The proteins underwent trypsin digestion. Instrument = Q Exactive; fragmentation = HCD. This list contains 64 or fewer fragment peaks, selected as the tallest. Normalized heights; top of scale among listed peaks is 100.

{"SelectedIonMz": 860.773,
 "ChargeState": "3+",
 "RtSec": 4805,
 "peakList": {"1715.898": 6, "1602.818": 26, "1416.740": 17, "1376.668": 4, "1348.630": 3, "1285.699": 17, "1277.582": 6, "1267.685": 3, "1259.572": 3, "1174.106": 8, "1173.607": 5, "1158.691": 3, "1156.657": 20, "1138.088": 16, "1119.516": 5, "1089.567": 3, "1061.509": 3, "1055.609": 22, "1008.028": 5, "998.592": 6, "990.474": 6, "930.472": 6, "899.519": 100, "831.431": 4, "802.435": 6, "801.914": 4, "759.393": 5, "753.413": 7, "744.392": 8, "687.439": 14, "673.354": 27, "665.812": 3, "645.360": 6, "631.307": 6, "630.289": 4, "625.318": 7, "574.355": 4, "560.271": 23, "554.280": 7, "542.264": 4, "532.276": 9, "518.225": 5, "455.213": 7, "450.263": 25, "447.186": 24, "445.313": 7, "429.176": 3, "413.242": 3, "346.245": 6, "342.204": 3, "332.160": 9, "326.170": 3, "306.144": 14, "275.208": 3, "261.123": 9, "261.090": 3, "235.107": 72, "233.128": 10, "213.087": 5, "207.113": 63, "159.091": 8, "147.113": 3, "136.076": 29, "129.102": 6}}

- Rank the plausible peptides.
  1. AYAPYADLIWMETGVPDLEVAKK, 0.99

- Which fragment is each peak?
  {"y1": 147.11, "y2": 275.21, "y3": 346.25, "y4": 445.31, "y5": 574.36, "y6": 687.44, "y8": 899.52, "y8(2+)": 450.26, "y9": 998.59, "y10": 1055.61, "y11": 1156.66, "y12": 1285.70, "y13": 1416.74, "y14": 1602.82, "y14(2+)": 801.91, "y15": 1715.90, "y18(2+)": 1008.03, "y19(2+)": 1089.57, "y20(2+)": 1138.09, "y21(2+)": 1173.61, "b2": 235.11, "b3": 306.14, "y1-H2O": 129.10, "y12-H2O": 1267.69, "a2": 207.11, "int(PD)": 213.09, "int(PY-CO)": 233.13, "int(ME)": 261.09, "int(PY)": 261.12, "int(PDL)": 326.17, "int(YAP)": 332.16, "int(DLI)": 342.20, "int(ADLI)": 413.24, "int(PYAD)": 447.19, "int(PDLE)": 455.21, "int(PDLEV)": 554.28, "int(PYADL)": 560.27, "int(PDLEVA)": 625.32, "int(PYADLI)": 673.35, "imm. Y": 136.08, "imm. W": 159.09, "y21(2+) M+1": 1174.11}

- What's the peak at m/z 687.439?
  The peak at m/z 687.439 comes from y6, that is, the last 6 residues (LEVAKK), charge 1+.

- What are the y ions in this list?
  y1, y2, y3, y4, y5, y6, y8, y9, y10, y11, y12, y13, y14, y15, y18, y19, y20 and y21.